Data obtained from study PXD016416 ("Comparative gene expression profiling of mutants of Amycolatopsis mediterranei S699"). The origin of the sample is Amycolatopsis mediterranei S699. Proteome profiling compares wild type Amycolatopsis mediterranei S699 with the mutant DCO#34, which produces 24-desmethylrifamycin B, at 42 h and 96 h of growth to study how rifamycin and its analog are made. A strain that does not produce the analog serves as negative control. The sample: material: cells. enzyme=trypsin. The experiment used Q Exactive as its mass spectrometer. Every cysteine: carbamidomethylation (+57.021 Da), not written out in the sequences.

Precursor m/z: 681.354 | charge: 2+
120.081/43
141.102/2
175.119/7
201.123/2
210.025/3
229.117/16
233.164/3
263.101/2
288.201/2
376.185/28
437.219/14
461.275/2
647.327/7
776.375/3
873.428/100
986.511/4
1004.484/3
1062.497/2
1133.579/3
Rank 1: LDFLPETEEIR
Assignment confidence: confident
Elemental formula: C61H96N14O21
Theoretical neutral mass: 1360.6874 Da
Intensity explained: 94%
Cleavages seen: 7 of 10
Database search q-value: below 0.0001
Protein's organism: Amycolatopsis mediterranei
Measured neutral mass: 1360.693 Da
Identified fragments:
- 120.08: Imm-F
- 175.12: y1
- 201.12: a2
- 229.12: b2
- 263.10: int. DF
- 288.20: y2
- 376.19: b3
- 437.22: y7(2+)
- 647.33: y5
- 776.38: y6
- 873.43: y7
- 986.51: y8
- 1133.58: y9